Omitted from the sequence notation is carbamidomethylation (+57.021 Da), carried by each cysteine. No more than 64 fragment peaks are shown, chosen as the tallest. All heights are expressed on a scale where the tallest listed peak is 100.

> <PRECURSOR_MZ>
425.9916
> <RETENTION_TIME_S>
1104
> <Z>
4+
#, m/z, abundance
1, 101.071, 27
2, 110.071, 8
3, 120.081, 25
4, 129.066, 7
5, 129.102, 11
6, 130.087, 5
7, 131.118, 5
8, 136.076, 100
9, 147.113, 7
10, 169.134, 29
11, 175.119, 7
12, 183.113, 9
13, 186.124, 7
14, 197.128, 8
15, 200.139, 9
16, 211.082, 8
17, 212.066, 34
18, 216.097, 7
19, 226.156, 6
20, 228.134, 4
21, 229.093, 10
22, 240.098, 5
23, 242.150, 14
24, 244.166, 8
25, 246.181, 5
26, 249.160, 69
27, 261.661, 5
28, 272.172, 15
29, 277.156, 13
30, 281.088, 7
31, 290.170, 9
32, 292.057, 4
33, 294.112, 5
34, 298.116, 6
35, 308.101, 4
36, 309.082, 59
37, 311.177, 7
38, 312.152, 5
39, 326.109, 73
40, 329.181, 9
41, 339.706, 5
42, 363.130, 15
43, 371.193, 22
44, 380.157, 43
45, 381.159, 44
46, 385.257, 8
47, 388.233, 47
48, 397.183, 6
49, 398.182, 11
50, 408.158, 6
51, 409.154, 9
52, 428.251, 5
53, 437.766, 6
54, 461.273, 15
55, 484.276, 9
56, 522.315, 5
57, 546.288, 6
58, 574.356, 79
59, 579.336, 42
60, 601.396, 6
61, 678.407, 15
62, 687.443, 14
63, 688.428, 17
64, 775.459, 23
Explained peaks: 101.071 imm Q, 110.071 imm H, 175.119 y1, 242.150 b2, 261.661 y4++, 272.172 y2, 290.170 y5++, 329.181 int. LSQ, 339.706 y6++, 371.193 b3, 385.257 y3, 388.233 y7++, 437.766 y8++, 484.276 b4, 522.315 y4, 579.336 y5, 678.407 y6, 775.459 y7
Shortlist:
1. IQELSQQVPVGHIPR [secure, 99%]
Mods: none | Theoretical neutral mass: 1699.9370 Da | Protein's organism: Saccharomyces cerevisiae | Observed mass: 1699.937 Da | Order not shown by the fragments: I1-Q2, S5-Q7

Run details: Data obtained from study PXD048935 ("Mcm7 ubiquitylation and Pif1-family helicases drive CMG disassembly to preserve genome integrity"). The sample comes from Saccharomyces cerevisiae. The study asks which proteins partner with the F-box protein Dia2 of the SCF-Dia2 ubiquitin ligase in budding yeast, and which partners depend on the Dia2 TPR domain. Protein A-tagged Dia2 or Dia2∆TPR was immunoprecipitated from S-phase cell extracts. Controls were TAP tag alone and TAP-tagged Sld5 of the CMG helicase. Proteins were proteolysed with trypsin. MS used: Orbitrap Exploris 480.